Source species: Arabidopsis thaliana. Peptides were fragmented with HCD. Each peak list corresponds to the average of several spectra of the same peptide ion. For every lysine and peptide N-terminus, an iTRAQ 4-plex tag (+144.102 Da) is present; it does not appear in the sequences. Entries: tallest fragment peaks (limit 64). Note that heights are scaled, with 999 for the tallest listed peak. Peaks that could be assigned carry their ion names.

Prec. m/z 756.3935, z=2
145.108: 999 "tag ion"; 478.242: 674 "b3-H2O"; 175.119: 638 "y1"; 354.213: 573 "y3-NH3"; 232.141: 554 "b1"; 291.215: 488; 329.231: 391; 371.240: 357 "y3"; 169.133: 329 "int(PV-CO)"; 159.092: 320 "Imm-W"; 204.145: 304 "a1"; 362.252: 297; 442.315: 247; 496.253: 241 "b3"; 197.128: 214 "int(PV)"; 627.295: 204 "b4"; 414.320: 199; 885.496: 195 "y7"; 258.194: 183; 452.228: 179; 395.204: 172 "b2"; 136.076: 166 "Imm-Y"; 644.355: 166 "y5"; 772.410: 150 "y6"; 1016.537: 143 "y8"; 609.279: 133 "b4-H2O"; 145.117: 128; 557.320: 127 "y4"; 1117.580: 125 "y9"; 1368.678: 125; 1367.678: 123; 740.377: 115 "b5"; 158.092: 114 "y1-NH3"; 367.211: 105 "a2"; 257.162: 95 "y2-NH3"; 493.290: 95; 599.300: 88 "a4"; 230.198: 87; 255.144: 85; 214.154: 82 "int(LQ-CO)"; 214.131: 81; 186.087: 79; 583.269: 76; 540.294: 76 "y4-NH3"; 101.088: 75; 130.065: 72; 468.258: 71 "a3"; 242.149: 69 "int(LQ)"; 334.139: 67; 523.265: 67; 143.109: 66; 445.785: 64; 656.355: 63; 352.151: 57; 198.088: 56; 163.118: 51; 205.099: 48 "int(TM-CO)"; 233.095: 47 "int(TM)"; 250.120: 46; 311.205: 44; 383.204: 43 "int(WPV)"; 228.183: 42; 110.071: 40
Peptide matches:
1. SYTMLQSWPVR: secure
Share of listed intensity explained: 68%
Backbone bonds with an ion: 9 of 10
Residues the ladder does not order: P9-V10